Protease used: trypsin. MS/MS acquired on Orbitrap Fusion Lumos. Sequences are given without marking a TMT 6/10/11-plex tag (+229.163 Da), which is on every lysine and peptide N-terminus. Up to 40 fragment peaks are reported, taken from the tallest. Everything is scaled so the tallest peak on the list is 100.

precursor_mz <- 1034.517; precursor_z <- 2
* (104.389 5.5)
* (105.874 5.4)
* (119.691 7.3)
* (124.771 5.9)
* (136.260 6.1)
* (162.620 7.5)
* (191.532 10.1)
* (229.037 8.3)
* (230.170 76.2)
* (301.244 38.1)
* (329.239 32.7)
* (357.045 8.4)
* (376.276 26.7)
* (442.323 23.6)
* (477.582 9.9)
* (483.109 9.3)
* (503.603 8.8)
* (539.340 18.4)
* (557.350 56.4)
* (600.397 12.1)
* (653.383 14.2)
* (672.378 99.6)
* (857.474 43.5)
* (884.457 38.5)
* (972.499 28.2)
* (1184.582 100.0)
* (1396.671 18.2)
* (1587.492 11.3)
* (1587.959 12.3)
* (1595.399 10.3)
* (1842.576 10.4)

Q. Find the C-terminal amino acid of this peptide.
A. Lysine, symbol K.

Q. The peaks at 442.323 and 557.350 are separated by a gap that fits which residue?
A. The observed gap, 115.027, agrees with the residue mass of aspartate (D), 115.027.

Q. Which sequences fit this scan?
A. VLDDPDPDDGFNYK, 99%

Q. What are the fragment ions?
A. 230.170 tag ion, 301.244 a1, 329.239 b1, 376.276 y1, 442.323 b2, 539.340 y2, 557.350 b3, 653.383 y3, 672.378 b4, 857.474 y5, 884.457 b6, 972.499 y6, 1184.582 y8, 1396.671 y10